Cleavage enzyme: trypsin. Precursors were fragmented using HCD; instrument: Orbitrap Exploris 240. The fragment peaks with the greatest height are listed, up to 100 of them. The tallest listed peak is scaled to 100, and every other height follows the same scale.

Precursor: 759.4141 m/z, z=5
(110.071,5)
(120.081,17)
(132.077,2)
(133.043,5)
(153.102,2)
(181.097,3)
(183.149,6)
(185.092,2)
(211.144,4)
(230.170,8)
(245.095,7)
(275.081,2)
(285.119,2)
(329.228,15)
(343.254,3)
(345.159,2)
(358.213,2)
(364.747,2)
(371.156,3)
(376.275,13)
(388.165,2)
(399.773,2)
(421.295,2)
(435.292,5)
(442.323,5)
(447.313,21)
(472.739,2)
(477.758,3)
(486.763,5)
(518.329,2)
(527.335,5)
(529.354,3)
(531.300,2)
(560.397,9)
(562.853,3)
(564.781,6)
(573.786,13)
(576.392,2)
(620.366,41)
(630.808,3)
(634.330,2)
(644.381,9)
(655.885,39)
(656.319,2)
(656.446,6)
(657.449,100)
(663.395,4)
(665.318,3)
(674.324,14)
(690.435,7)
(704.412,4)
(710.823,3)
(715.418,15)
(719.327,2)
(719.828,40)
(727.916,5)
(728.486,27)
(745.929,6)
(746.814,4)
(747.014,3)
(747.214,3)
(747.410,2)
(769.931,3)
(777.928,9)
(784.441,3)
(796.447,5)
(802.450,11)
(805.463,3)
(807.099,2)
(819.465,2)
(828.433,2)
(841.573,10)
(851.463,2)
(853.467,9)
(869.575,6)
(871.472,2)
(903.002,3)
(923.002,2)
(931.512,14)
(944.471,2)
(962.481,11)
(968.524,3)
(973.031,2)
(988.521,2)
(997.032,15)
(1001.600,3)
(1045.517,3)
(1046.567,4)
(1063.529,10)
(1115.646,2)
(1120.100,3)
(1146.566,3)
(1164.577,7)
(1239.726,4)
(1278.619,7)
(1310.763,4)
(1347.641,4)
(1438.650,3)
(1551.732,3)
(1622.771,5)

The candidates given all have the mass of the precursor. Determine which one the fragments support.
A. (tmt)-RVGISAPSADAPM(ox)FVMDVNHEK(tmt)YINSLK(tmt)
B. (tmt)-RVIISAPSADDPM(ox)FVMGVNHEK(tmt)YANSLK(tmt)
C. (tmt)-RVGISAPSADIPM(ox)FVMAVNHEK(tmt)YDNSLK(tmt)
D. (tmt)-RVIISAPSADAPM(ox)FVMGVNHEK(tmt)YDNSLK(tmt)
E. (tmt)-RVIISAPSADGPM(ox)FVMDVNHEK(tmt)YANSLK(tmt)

Choose D, (tmt)-RVIISAPSADAPM(ox)FVMGVNHEK(tmt)YDNSLK(tmt).

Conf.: 0.99
Ion assignments: 110.071 -> imm. H, 120.081 -> imm. F, 230.170 -> tag ion, 371.156 -> internal PSAD, 376.275 -> y1+, 399.773 -> b5++, 435.292 -> b6++, 518.329 -> b8-H2O++, 527.335 -> b8++, 531.300 -> y9+++, 562.853 -> b9++, 576.392 -> y3+, 620.366 -> b10++, 655.885 -> b11++, 663.395 -> y7++, 690.435 -> y4+, 704.412 -> b12++, 727.916 -> y8++, 777.928 -> b13++, 796.447 -> y9++, 805.463 -> y5+, 828.433 -> y17+++, 851.463 -> b14++, 853.467 -> y10++, 869.575 -> b6+, 903.002 -> y11++, 923.002 -> y12-NH3++, 931.512 -> y12++, 968.524 -> y6+, 988.521 -> y13-NH3++, 997.032 -> y13++, 1046.567 -> y14++, 1120.100 -> y15++, 1239.726 -> b10+, 1310.763 -> b11+